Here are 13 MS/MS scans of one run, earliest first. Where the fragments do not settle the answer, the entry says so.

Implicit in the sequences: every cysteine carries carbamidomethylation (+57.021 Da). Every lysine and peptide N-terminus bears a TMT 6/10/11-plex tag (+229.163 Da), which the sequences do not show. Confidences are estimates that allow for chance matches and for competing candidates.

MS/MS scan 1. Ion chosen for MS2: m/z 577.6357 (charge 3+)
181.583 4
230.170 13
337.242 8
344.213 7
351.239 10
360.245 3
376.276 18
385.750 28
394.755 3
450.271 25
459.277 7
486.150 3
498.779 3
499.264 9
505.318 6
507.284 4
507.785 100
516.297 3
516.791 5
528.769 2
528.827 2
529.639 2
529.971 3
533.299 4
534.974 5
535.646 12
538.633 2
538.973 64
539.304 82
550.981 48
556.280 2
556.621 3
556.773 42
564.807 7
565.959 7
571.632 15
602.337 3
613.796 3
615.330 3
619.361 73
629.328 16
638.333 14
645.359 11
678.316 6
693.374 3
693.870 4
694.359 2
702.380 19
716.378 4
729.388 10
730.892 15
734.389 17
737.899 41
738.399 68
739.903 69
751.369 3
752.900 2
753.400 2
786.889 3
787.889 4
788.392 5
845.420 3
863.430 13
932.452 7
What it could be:
1) NKS[Phospho]EDNEK (prob. 0.99)
Modified residues: phosphorylation on S3 | Chemical formula: C61[13C]12H123N15[15N]3O27P | Mass error: -0.2 ppm | Bonds covered: 7 of 7 | Observed mass: 1729.885 Da | Order taken from the database: none
Peak annotations:
230.17 tag ion
344.21 b1
351.24 b2²⁺
376.28 y1
385.75 b3-H3PO4²⁺
450.27 b4-H3PO4²⁺
499.26 b4²⁺
505.32 y2
507.79 b5-H3PO4²⁺
556.77 b5²⁺
564.81 b6-H3PO4²⁺
571.63 prec-H2O³⁺
602.34 y3-NH3
613.80 b6²⁺
619.36 y3
629.33 b7-H3PO4²⁺
645.36 y7-H3PO4²⁺
678.32 b7²⁺
716.38 y4-H2O
734.39 y4
845.42 y5-H2O
863.43 y5
932.45 y6-H3PO4

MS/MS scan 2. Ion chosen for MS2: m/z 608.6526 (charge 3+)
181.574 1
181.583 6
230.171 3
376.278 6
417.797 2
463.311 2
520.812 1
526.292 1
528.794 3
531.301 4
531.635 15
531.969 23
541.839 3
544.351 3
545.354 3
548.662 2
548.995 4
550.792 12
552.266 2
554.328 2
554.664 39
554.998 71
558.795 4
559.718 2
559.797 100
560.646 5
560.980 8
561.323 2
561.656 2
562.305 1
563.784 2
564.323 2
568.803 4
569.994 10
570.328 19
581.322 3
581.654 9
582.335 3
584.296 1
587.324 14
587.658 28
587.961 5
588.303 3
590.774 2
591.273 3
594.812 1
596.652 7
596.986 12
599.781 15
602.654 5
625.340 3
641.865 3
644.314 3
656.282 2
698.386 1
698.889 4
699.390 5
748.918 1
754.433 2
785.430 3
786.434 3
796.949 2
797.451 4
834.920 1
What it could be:
1) ETDS[Phospho]M[Oxidation]TTKK (prob. 0.70)
2) ET[Phospho]DSM[Oxidation]TTKK (prob. 0.10)
3) ETDSM[Oxidation]T[Phospho]TKK (prob. 0.05)
These differ only in where the modification sits.
Observed mass: 1822.936 Da
Peak annotations under the best match:
230.17 tag ion
376.28 y1
417.80 y3²⁺
541.84 y5²⁺
587.32 prec-CH4SO³⁺
587.66 prec-CH4SO³⁺ iso1
602.65 prec-H2O³⁺
625.34 y6²⁺
644.31 b4-H3PO4

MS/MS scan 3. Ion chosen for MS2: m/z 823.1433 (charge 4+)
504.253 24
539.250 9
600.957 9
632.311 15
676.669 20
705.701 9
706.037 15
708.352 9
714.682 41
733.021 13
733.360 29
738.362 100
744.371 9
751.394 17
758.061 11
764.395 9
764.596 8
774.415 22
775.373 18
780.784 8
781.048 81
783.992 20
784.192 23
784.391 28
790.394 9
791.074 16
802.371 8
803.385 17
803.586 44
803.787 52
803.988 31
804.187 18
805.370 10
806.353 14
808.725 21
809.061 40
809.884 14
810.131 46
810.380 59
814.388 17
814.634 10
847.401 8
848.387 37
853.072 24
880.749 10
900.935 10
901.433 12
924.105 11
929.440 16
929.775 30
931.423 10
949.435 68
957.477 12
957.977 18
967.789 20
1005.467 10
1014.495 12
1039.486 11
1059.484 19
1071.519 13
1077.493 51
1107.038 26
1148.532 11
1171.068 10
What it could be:
1) RSTS[Phospho]HINLHNTTEINNAQTDTQNNTR (prob. 0.55)
2) RS[Phospho]TSHINLHNTTEINNAQTDTQNNTR (prob. 0.10)
3) RSTSHINLHNT[Phospho]TEINNAQTDTQNNTR (prob. 0.10)
4) RSTSHINLHNTT[Phospho]EINNAQTDTQNNTR (prob. 0.10)
These differ only in where the modification sits.
Observed mass: 3288.544 Da
Peak annotations under the best match:
504.25 y4
539.25 y9²⁺
600.96 b13³⁺
632.31 y5
676.67 b15³⁺
714.68 b16³⁺
733.36 y6
738.36 b17³⁺
781.05 b18³⁺
848.39 y7
853.07 b20³⁺
900.94 b13²⁺
901.43 b13²⁺ iso1
929.44 b22³⁺
929.78 b22³⁺ iso1
931.42 y8-H2O
949.44 y8
957.48 b14²⁺
957.98 b14²⁺ iso1
1005.47 b24³⁺
1014.50 b15²⁺
1059.48 y9-H2O
1071.52 b16²⁺
1077.49 y9
1107.04 b17²⁺
1148.53 y10
1171.07 b18²⁺

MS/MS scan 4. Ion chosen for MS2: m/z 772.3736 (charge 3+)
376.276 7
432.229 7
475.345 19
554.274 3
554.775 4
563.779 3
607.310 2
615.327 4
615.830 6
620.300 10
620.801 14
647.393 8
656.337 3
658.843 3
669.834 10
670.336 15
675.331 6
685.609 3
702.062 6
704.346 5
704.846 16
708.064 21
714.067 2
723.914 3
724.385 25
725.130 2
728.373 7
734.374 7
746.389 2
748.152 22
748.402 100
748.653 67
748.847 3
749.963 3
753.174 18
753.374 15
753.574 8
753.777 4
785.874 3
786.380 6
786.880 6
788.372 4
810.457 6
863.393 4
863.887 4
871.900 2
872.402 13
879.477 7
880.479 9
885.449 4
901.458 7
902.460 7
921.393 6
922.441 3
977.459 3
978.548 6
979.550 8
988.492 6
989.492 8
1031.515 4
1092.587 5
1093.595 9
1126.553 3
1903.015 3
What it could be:
1) SDQNNISHNVS[Phospho]YGDVK (prob. 0.99)
Modified residues: phosphorylation on S11 | Chemical formula: C89[13C]8H154N25[15N]2O36P | Mass error: -0.3 ppm | Bonds covered: 10 of 15 | Observed mass: 2314.099 Da | Order taken from the database: S1-D2, Q3-N5, H8-N9, G13-D14
Peak annotations:
376.28 y1
432.23 b2
475.35 y2
554.27 b8-H2O²⁺
554.78 b8-H2O²⁺ iso1
615.33 y9-H3PO4²⁺
620.30 b9²⁺
620.80 b9²⁺ iso1
647.39 y4
658.84 y10-H3PO4²⁺
669.83 b10²⁺
670.34 b10²⁺ iso1
704.35 b11-H3PO4²⁺
785.87 b12-H3PO4²⁺
786.38 b12-H3PO4²⁺ iso1
786.88 b12-H3PO4²⁺ iso2
788.37 b5
810.46 y5
871.90 b14-H3PO4²⁺
879.48 y6-H3PO4
901.46 b6
902.46 b6 iso1
977.46 y6
978.55 y7-H3PO4
988.49 b7
989.49 b7 iso1
1092.59 y8-H3PO4

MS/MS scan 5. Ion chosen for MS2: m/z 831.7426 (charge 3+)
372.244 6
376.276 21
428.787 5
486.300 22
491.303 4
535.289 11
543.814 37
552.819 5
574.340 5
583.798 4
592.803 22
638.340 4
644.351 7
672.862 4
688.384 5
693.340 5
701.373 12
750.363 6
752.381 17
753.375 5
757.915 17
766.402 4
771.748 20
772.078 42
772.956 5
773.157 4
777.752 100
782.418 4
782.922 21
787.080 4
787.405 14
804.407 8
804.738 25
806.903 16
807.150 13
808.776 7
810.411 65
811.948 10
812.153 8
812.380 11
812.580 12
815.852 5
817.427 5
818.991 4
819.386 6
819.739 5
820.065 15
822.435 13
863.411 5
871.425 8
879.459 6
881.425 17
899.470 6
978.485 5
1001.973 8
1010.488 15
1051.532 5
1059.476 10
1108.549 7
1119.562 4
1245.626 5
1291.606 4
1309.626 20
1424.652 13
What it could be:
1) S[Phospho]KSLDDSNGGIENM[Oxidation]DK (prob. 0.80)
2) SKS[Phospho]LDDSNGGIENM[Oxidation]DK (prob. 0.20)
These differ only in where the modification sits.
Observed mass: 2492.206 Da
Peak annotations under the best match:
372.24 b3-H3PO4²⁺
376.28 y1
428.79 b4-H3PO4²⁺
486.30 b5-H3PO4²⁺
491.30 y2
535.29 b5²⁺
543.81 b6-H3PO4²⁺
574.34 y3-CH4SO
583.80 b6-H2O²⁺
592.80 b6²⁺
638.34 y3
644.35 b8-H3PO4²⁺
672.86 b9-H3PO4²⁺
688.38 y4-CH4SO
693.34 b8²⁺
701.37 b10-H3PO4²⁺
750.36 b10²⁺
752.38 y4
757.92 b11-H3PO4²⁺
806.90 b11²⁺
810.41 prec-CH4SO³⁺
817.43 y5-CH4SO
822.44 b12-H3PO4²⁺
863.41 y5-H2O
871.43 b12²⁺
879.46 b13-H3PO4²⁺
881.43 y5
1001.97 b14²⁺
1010.49 b15-H3PO4²⁺
1051.53 y7
1059.48 b15²⁺
1108.55 y8
1245.63 y10-CH4SO
1291.61 y10-H2O
1309.63 y10
1424.65 y11

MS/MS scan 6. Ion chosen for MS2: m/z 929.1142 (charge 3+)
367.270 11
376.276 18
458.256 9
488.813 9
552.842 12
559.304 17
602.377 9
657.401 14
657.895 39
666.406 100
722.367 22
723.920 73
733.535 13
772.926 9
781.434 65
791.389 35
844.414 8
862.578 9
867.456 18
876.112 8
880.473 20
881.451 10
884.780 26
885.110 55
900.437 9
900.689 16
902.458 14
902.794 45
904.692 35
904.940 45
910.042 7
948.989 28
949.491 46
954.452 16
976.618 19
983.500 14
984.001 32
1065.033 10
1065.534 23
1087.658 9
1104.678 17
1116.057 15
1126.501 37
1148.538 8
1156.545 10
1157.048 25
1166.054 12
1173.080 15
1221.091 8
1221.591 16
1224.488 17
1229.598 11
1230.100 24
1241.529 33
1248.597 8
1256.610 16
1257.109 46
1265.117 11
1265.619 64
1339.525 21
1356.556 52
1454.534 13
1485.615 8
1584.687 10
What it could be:
1) NNTYS[Phospho]YGDDDQVQNEKK (prob. 0.99)
Modified residues: phosphorylation on S5 | Chemical formula: C107[13C]12H185N27[15N]3O44P | Mass error: -0.2 ppm | Bonds covered: 14 of 16 | Observed mass: 2784.321 Da | Order taken from the database: N1-N2, G7-D8
Peak annotations:
367.27 y2²⁺
376.28 y1
458.26 b2
488.81 y4²⁺
552.84 y5²⁺
559.30 b3
602.38 y6²⁺
657.40 y7-H2O²⁺
657.90 y7-NH3²⁺
666.41 y7²⁺
722.37 b4
723.92 y8²⁺
733.54 y2
772.93 y9-NH3²⁺
781.43 y9²⁺
791.39 b5-H3PO4
862.58 y3
867.46 y11²⁺
948.99 y12²⁺
949.49 y12²⁺ iso1
954.45 b6-H3PO4
976.62 y4
983.50 y13-H3PO4²⁺
984.00 y13-H3PO4²⁺ iso1
1065.03 y14-H3PO4²⁺
1065.53 y14-H3PO4²⁺ iso1
1087.66 y5-NH3
1104.68 y5
1126.50 b8-H3PO4
1156.55 b16-H3PO4²⁺
1157.05 b16-H3PO4²⁺ iso1
1224.49 b8
1241.53 b9-H3PO4
1356.56 b10-H3PO4
1454.53 b10

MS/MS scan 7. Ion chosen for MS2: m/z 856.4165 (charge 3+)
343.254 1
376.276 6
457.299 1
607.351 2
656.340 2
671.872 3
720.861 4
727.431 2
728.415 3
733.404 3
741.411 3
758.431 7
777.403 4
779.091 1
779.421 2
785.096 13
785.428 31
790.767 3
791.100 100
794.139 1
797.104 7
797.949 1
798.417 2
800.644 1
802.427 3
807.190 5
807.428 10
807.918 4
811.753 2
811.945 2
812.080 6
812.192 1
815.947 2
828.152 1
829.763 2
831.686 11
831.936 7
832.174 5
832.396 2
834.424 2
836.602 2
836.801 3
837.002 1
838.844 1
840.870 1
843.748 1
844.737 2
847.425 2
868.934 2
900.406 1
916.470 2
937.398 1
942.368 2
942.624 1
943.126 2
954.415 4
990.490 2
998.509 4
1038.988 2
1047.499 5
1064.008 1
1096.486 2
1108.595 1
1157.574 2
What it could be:
1) LNS[Phospho]QSDKEINS[Phospho]QNDK (prob. 0.65)
2) LNSQS[Phospho]DKEINS[Phospho]QNDK (prob. 0.35)
These differ only in where the modification sits.
Observed mass: 2566.228 Da
Peak annotations under the best match:
343.25 b1
376.28 y1
457.30 b2
607.35 b7-H3PO4²⁺
656.34 b7²⁺
671.87 b8-H3PO4²⁺
720.86 b8²⁺
728.42 b9-H3PO4²⁺
733.40 y4
741.41 b5-H3PO4
758.43 y9-H3PO4²⁺
777.40 b9²⁺
798.42 y9-H2O²⁺
802.43 y5-H3PO4
815.95 y10-H3PO4²⁺
834.42 b10²⁺
868.93 b11-H3PO4²⁺
900.41 y5
916.47 y6-H3PO4
954.42 b6
1047.50 b14-H3PO4²⁺
1064.01 y14-H3PO4²⁺
1096.49 b14²⁺

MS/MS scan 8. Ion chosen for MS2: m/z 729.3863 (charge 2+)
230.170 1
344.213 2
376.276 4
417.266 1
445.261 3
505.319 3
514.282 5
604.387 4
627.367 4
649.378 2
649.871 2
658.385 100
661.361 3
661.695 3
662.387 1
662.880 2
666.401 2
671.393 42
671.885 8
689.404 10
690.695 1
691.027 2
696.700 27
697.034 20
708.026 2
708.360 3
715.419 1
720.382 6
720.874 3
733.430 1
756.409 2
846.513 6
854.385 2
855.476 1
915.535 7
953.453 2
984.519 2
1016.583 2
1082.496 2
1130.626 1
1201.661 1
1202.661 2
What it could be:
1) NTS[Phospho]IEVEK (prob. 0.99)
Modified residues: phosphorylation on S3 | Chemical formula: C54[13C]8H107N12[15N]2O23P | Mass error: +0.0 ppm | Bonds covered: 7 of 7 | Observed mass: 1456.758 Da | Order taken from the database: none
Peak annotations:
230.17 tag ion
344.21 b1
376.28 y1
417.27 a2
445.26 b2
505.32 y2
514.28 b3-H3PO4
604.39 y3
627.37 b4-H3PO4
715.42 y4-H2O
720.38 prec-H2O²⁺
720.87 prec-NH3²⁺
733.43 y4
756.41 b5-H3PO4
846.51 y5
854.39 b5
855.48 b6-H3PO4
915.54 y6-H3PO4
953.45 b6
984.52 b7-H3PO4
1016.58 y7-H3PO4
1082.50 b7

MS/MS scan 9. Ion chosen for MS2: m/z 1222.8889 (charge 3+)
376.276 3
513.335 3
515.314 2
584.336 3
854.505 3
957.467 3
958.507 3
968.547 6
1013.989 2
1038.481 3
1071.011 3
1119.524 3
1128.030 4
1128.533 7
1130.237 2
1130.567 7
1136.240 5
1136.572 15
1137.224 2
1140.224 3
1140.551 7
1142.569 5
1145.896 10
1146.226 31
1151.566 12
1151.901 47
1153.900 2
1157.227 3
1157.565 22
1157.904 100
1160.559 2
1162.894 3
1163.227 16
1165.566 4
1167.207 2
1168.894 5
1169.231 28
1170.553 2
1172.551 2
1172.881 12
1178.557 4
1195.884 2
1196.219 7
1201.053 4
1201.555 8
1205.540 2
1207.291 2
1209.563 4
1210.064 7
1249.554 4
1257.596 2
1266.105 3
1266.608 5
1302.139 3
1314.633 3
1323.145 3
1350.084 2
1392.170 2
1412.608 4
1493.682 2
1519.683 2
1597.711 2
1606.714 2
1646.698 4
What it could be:
1) RES[Phospho]S[Phospho]SSLLYNNNNNNNM[Oxidation]NNINNNIHK (prob. 0.20)
2) RES[Phospho]SS[Phospho]SLLYNNNNNNNM[Oxidation]NNINNNIHK (prob. 0.20)
3) RES[Phospho]SSS[Phospho]LLYNNNNNNNM[Oxidation]NNINNNIHK (prob. 0.15)
4) RESS[Phospho]S[Phospho]SLLYNNNNNNNM[Oxidation]NNINNNIHK (prob. 0.15)
These differ only in where the modification sits.
Observed mass: 3665.645 Da
Peak annotations under the best match:
376.28 y1
513.34 y2
515.31 b2
584.34 b3-H3PO4
854.51 y5
968.55 y6
1013.99 y15²⁺
1038.48 b7-H3PO4
1071.01 y16²⁺
1119.52 y17-NH3²⁺
1128.03 y17²⁺
1128.53 y17²⁺ iso1
1151.57 b8-H3PO4
1201.05 y18-NH3²⁺
1201.56 prec-CH4SO³⁺
1209.56 y18²⁺
1210.06 y18²⁺ iso1
1249.55 b8
1257.60 y19-NH3²⁺
1266.11 y19²⁺
1266.61 y19²⁺ iso1
1314.63 b9-H3PO4
1412.61 b9

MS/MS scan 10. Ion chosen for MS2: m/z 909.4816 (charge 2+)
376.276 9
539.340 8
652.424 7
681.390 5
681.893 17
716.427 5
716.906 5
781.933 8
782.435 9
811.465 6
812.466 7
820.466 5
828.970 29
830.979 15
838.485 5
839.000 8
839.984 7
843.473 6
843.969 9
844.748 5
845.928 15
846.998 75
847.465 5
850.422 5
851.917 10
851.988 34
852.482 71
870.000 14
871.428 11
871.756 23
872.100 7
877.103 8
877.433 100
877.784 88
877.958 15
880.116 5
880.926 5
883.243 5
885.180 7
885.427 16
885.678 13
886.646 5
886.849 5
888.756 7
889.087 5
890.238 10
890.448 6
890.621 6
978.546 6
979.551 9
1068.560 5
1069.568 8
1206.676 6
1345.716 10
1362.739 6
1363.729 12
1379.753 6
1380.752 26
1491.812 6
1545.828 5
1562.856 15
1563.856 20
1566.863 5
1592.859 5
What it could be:
1) ERNLS[Phospho]QEIYK (prob. 0.90)
Modified residues: phosphorylation on S5 | Chemical formula: C71[13C]8H131N18[15N]2O26P | Mass error: -0.2 ppm | Bonds covered: 3 of 9 | Observed mass: 1816.949 Da | Order taken from the database: E1-E7
Peak annotations:
376.28 y1
539.34 y2
652.42 y3
681.39 y9-H3PO4²⁺
811.47 b5-H3PO4
978.55 y6-H3PO4
1068.56 b7-H3PO4

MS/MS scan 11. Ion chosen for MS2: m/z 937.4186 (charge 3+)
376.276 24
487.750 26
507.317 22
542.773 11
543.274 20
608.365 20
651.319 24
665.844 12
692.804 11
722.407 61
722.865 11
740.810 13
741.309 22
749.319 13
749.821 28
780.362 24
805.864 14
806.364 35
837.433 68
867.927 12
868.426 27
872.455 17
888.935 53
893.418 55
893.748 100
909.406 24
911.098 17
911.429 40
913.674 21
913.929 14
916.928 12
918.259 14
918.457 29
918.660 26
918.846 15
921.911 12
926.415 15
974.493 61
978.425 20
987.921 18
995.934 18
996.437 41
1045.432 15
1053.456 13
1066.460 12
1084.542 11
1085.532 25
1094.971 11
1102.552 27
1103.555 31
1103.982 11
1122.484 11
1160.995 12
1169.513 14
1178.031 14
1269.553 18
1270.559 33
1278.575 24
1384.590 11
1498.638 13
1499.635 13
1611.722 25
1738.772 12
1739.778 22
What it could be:
1) EYEEES[Phospho]SGFNNIQHDNTMK (prob. 0.55)
2) EYEEESS[Phospho]GFNNIQHDNTMK (prob. 0.45)
These differ only in where the modification sits.
Observed mass: 2809.234 Da
Peak annotations under the best match:
376.28 y1
487.75 y6²⁺
507.32 y2
542.77 y7-H2O²⁺
608.37 y3
651.32 b3
722.41 y4
780.36 b4
837.43 y5
867.93 y13²⁺
909.41 b5
974.49 y6
978.43 b6-H3PO4
995.93 b15-H3PO4²⁺
996.44 b15-H3PO4²⁺ iso1
1084.54 y7-H2O
1085.53 y7-NH3
1102.55 y7
1103.56 y7 iso1
1122.48 b8-H3PO4
1269.55 b9-H3PO4
1738.77 b13-H3PO4
1739.78 b13-H3PO4 iso1

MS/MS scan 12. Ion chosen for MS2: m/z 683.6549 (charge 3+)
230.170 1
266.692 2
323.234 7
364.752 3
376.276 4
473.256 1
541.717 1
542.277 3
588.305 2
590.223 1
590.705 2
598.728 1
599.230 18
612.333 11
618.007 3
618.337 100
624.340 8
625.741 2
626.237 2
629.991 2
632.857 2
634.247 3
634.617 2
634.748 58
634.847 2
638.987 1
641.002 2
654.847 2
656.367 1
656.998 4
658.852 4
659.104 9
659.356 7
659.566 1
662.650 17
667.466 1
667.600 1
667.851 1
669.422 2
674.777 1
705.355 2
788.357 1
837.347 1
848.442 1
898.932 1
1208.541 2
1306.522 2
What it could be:
1) NES[Phospho]SFGYET[Phospho]LRK (prob. 0.90)
Modified residues: phosphorylation on S3 and phosphorylation on T9 | Chemical formula: C78[13C]8H137N19[15N]2O32P2 | Mass error: +0.3 ppm | Bonds covered: 6 of 11 | Observed mass: 2047.943 Da | Order taken from the database: N1-E2, S4-F5, G6-T9
Peak annotations:
230.17 tag ion
266.69 y2²⁺
323.23 y3²⁺
364.75 y4-H3PO4²⁺
376.28 y1
473.26 b2
542.28 b3-H3PO4
588.31 y7²⁺
656.37 y9-H3PO4²⁺
705.36 y9²⁺
788.36 b11-H3PO4²⁺
837.35 b11²⁺
1306.52 b9-H3PO4

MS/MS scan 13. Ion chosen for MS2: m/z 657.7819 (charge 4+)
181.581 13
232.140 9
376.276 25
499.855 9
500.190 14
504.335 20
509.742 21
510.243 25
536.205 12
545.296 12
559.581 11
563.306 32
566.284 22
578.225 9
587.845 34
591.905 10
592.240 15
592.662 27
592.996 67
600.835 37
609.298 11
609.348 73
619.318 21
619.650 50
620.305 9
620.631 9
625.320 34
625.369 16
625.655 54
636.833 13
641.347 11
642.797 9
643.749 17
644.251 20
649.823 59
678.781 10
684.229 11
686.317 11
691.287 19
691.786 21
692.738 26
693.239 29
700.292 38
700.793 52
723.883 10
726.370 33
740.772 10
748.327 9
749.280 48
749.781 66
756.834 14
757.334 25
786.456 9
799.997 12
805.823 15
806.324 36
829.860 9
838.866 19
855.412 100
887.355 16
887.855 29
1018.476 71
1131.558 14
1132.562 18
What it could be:
1) MTTYEYILNTS[Phospho]HHS[Phospho]EAEGR (prob. 0.80)
2) MTTYEYILNT[Phospho]SHHS[Phospho]EAEGR (prob. 0.05)
These differ only in where the modification sits.
Observed mass: 2627.098 Da
Peak annotations under the best match:
232.14 y2
499.86 y12³⁺
500.19 y12³⁺ iso1
536.21 y9-H3PO4²⁺
545.30 b3-H2O
563.31 b3
591.91 y14³⁺
592.24 y14³⁺ iso1
643.75 y11-H3PO4²⁺
644.25 y11-H3PO4²⁺ iso1
684.23 y11-NH3²⁺
692.74 y11²⁺
693.24 y11²⁺ iso1
700.29 y12-H3PO4²⁺
700.79 y12-H3PO4²⁺ iso1
726.37 b4
740.77 y12-NH3²⁺
749.28 y12²⁺
749.78 y12²⁺ iso1
756.83 y13-H3PO4²⁺
757.33 y13-H3PO4²⁺ iso1
805.82 y13²⁺
855.41 b5
887.36 y14²⁺
887.86 y14²⁺ iso1
1018.48 b6
1131.56 b7
1132.56 b7 iso1

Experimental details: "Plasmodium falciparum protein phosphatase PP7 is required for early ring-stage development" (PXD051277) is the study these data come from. Source species: Plasmodium falciparum 3D7. Experimental condition: strain: 3D7 DiCre PP7-HA:loxP; material: schizonts (saponin-lysed parasite pellet); medium: RPMI 1640 with Albumax II in human erythrocytes; extract: SMOAC phosphopeptide enrichment, basic reversed-phase fractionation; tmt channels: vehicle (DMSO) vs rapamycin-induced PP7 disruption, 5 each; fraction: fraction 4. Digested with trypsin. Setup: Orbitrap Eclipse, CID.